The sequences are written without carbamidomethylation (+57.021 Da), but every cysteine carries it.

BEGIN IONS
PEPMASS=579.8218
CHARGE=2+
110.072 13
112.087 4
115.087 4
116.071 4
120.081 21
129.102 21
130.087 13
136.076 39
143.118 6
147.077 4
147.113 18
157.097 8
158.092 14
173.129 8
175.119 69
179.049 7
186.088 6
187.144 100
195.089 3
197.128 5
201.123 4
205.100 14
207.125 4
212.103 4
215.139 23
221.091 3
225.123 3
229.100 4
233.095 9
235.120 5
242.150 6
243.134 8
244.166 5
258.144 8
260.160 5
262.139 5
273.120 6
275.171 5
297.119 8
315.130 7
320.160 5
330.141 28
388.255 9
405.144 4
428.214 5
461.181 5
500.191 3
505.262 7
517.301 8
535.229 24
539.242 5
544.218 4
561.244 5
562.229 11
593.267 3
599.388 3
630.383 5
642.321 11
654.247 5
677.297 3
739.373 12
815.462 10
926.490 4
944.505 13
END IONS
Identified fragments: 129.102 y1-H2O; 130.087 y1-NH3; 147.113 y1; 187.144 a2; 197.128 b2-H2O; 215.139 b2; 258.144 y2-NH3; 275.171 y2; 297.119 int(EGQ-H2O); 315.130 int(EGQ); 388.255 y3; 428.214 int(LEGQ); 517.301 y4; 630.383 y5; 815.462 y7; 926.490 y8-H2O; 944.505 y8
Proposed peptide: TLEGQIELQK
P(correct): 99%
Mods: none | Error: -0.1 ppm | Share of listed intensity explained: 38% | Bonds covered: 7 of 9 | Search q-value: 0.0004 | Residues the ladder does not order: T1-L2, G4-Q5

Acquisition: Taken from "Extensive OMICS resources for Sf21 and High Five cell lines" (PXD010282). The study covers Spodoptera frugiperda and Trichoplusia ni. Recorded for this sample: strain: Sf21; material: cells; extract: tryptic peptides, high pH reversed-phase prefractionated; method: MaxQuant Andromeda peak list, HCD FTMS. Digested with trypsin. Processing: isotope clusters collapsed and converted to charge 1; other peaks left as measured.